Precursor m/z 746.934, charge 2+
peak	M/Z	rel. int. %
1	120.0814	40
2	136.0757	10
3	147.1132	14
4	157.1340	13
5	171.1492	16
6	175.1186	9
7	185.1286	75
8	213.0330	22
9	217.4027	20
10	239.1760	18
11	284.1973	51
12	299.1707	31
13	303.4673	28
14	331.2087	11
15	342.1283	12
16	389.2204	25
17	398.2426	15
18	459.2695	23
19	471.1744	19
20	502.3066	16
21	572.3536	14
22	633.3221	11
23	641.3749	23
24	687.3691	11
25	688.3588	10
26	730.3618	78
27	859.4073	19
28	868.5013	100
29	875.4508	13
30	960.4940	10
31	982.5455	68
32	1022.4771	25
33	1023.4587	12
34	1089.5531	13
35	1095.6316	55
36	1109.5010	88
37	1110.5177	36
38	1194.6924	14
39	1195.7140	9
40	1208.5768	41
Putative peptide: IGQVLNPLQQQVR - fairly high
Mods: none; Molecular formula: C65H113N21O19; Cleavages seen: 5 of 12; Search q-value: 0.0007; Protein: ALG-2 interacting protein X (ALiX, Q9VB05); Order taken from the database: I1-Q3, P7-V12
Annotated peaks:
m/z 175.1186: y1 +R
m/z 868.5013: y7
m/z 982.5455: y8 +N
m/z 1095.6316: y9 +L
m/z 1194.6924: y10 +V
m/z 299.1707: b3 +IGQ
m/z 398.2426: b4 +V
Likely co-fragmented peptide: IAVVSYEPEDEIK/2 at m/z 746.39, with y1 147.1132, b2 185.1286, b3 284.1973, y6 730.3618, y7 859.4073, y9 1109.5010, y10 1208.5768

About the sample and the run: The sample was sourced from Drosophila melanogaster. The sample: material: cultured cells; medium: Schneider's Drosophila medium; time: 48 h. The peptides come from proteins digested with trypsin. Fragment spectra were generated by HCD and measured on Q Exactive HF.